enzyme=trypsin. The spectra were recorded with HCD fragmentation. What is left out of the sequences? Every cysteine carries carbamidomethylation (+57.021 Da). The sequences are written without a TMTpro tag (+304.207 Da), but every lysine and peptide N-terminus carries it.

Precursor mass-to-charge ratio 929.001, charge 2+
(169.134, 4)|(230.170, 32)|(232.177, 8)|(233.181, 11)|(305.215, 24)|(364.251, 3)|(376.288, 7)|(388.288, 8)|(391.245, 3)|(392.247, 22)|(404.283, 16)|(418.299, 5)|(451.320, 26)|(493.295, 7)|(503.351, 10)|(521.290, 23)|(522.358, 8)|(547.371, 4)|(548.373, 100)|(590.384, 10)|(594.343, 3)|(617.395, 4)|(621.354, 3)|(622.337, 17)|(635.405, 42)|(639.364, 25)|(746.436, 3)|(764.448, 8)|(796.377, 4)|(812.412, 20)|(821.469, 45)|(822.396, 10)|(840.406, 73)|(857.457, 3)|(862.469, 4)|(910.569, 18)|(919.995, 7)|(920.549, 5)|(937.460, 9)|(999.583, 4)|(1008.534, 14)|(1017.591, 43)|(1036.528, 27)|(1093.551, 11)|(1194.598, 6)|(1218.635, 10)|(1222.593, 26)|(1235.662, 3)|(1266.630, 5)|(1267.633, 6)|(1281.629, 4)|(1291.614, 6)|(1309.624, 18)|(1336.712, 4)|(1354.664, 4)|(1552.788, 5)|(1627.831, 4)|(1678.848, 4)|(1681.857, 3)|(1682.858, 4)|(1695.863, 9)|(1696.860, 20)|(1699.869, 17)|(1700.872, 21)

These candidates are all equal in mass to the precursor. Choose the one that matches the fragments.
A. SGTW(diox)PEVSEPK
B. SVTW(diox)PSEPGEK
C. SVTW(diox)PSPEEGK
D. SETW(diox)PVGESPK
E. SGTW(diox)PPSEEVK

D

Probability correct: 90%
Explained peaks: 305.215 tag ion, 364.251 a1, 392.247 b1, 451.320 y1, 493.295 a2, 521.290 b2, 548.373 y2, 594.343 a3, 617.395 y3-H2O, 622.337 b3, 635.405 y3, 746.436 y4-H2O, 764.448 y4, 812.412 a4, 821.469 y5, 822.396 b4-H2O, 840.406 b4, 919.995 precursor-H2O²⁺, 937.460 b5, 999.583 y7-H2O, 1008.534 a6, 1017.591 y7, 1036.528 b6, 1093.551 b7, 1194.598 a8, 1218.635 y8-NH3, 1222.593 b8, 1235.662 y8, 1281.629 a9, 1291.614 b9-H2O, 1309.624 b9, 1336.712 y9